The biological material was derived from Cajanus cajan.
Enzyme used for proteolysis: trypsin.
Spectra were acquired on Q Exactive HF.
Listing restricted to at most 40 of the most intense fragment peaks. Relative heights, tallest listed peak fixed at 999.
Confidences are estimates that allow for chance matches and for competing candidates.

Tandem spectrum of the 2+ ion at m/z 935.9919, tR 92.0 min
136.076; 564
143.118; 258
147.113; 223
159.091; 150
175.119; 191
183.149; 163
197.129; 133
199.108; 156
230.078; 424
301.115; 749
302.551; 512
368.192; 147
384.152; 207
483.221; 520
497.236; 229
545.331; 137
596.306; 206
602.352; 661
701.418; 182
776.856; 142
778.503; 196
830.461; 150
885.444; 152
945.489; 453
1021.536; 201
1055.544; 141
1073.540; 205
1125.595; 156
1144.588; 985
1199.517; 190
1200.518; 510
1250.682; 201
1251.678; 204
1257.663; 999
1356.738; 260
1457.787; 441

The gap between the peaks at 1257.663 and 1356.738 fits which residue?
Delta = 99.075; match: valine (V) (residue mass 99.068).

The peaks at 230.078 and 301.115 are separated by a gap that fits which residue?
The two peaks differ by 71.037; this matches alanine (A), residue mass 71.037.

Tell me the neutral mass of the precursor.
By the relation M = (m/z − 1.00728) × 2, M is 1869.969 Da.

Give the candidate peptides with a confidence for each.
DGGALTVLAQDEVGGLEVK
Confidence in the match: 0.99

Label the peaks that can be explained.
y12 1257.663 | y11 1144.588 | b4 301.115 | y6 602.352 | y9 945.489 | y14 1457.787 | b3 230.078 | y13 1356.738 | b6-H2O 497.236 | y1 147.113 | b7-H2O 596.306 | y10 1073.540 | y7 701.418 | y8 830.461 | y10-H2O 1055.544 | y5 545.331

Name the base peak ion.
At m/z 1257.663: y12, corresponding to the last 12 residues (LAQDEVGGLEVK), charge 1+.

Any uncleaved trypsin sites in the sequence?
There are none.

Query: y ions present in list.
y1, y5, y6, y7, y8, y9, y10, y11, y12, y13 and y14.

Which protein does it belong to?
Gibberellin 20 oxidase 1 (KK1_028422, A0A151S4U7), residues 234 to 252.